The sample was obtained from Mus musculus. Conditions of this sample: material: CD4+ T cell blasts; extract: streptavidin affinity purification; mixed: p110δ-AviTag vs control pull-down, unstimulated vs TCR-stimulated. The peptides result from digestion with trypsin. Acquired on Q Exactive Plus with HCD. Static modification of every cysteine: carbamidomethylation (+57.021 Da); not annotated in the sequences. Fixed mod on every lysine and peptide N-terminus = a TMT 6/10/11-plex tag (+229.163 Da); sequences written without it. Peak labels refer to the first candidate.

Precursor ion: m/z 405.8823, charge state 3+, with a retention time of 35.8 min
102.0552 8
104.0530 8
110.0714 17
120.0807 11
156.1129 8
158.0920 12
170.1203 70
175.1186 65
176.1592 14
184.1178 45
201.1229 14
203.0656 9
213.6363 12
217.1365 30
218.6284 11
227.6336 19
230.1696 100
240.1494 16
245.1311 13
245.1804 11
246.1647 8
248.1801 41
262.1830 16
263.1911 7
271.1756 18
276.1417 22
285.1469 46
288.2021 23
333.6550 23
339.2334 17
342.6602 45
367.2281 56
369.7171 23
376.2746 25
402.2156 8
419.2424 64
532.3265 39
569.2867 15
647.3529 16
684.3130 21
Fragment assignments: cleaved tag 230.17, y1 175.12, y3 419.24, b1 367.23, b3 2+ 285.15, b1 2+ 184.12, b4 2+ 342.66, y4 532.33, int(IM-CO) 217.14, y2 288.20, b4-H2O 2+ 333.66, b3-H2O 2+ 276.14, b4 684.31, b2 2+ 227.63, y2-NH3 271.18, a1 339.23, Imm-H 110.07, y5 647.35, b3 569.29, int(IM) 245.13, y1-NH3 158.09, b2-H2O 2+ 218.63, int(SD) 203.07, y3-NH3 402.22, Imm-M 104.05
Peptide matches: {"HSDN(deam)IMIR": "very high, 99%"}
Modifications: deamidation on N4
Calculated monoisotopic mass: 1214.6280 Da
Mass error: -2.4 ppm
Bond coverage: 7 of 7
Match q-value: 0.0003
Stretches of unproven order: none